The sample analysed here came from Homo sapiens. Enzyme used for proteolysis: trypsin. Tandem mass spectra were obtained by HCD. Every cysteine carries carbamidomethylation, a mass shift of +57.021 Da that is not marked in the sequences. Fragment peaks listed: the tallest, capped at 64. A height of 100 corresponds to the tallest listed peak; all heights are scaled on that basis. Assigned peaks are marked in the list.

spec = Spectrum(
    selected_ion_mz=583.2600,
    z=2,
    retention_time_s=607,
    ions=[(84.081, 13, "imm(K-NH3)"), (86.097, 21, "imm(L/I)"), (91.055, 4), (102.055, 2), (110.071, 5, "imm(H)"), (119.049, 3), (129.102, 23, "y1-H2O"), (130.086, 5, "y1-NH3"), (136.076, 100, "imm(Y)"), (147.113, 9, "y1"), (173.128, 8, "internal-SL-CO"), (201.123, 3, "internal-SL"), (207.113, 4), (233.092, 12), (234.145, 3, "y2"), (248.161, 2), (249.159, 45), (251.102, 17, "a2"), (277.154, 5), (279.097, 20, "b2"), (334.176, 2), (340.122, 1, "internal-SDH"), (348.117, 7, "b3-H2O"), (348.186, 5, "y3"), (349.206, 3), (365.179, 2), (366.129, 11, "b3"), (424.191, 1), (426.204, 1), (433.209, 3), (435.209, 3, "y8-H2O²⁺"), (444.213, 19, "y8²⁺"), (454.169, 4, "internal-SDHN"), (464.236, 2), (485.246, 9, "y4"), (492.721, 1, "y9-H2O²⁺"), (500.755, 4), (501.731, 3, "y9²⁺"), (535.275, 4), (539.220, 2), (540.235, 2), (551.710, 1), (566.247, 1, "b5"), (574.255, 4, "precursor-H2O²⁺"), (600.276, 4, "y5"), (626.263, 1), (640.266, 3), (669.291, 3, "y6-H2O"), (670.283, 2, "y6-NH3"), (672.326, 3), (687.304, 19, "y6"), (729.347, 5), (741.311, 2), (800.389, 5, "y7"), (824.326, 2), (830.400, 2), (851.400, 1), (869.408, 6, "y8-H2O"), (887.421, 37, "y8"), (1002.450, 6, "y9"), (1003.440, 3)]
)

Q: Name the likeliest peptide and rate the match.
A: YDSLSDHNSK
How sure: 0.99

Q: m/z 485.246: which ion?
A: At m/z 485.246: y4, corresponding to the last 4 residues (HNSK), charge 1+.

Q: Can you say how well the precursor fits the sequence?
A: The calculated value is m/z 583.2596, and the resulting error is +0.6 ppm.